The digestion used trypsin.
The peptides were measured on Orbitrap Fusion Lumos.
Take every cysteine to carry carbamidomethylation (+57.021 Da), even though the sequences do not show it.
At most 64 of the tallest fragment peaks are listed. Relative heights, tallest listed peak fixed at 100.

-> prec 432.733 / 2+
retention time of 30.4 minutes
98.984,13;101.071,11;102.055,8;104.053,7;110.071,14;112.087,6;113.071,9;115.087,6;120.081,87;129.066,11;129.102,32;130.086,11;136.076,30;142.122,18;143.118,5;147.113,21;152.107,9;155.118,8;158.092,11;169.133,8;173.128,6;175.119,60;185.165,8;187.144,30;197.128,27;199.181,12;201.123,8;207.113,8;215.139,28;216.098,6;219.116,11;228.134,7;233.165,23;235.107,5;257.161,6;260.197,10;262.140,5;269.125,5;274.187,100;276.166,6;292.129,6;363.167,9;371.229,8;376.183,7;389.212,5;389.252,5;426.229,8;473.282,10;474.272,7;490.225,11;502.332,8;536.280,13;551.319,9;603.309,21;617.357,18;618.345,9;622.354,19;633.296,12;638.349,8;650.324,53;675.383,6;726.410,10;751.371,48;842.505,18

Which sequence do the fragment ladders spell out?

In neutral form, the 2+ precursor at m/z 432.733 has a mass of 863.451 Da.

The y ions, taken from the C-terminus, build up from water plus a proton (19.018):
y1 175.119: +156.101 = R
y2 274.187: +99.068 = V
y3 389.212: +115.025 = D
y4 536.280: +147.068 = F
y5 650.324: +114.044 = N
y6 751.371: +101.047 = T
What remains between the final y ion and the whole peptide (MH+)? 113.09 = L/I

The spectrum is assigned to LTNFDVR, calculated mass 863.450 Da. The mass differences alone cannot distinguish L from I.

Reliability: 99%
Annotation: 274.187 y2; 120.081 immonium F; 175.119 y1; 650.324 y5; 751.371 y6; 187.144 a2; 215.139 b2; 197.128 b2-H2O; 536.280 y4; 633.296 y5-NH3; 158.092 y1-NH3; 363.167 int. TNF; 376.183 y6^2+; 257.161 y2-NH3; 216.098 int. TN; 112.087 immonium R-NH3; 389.212 y3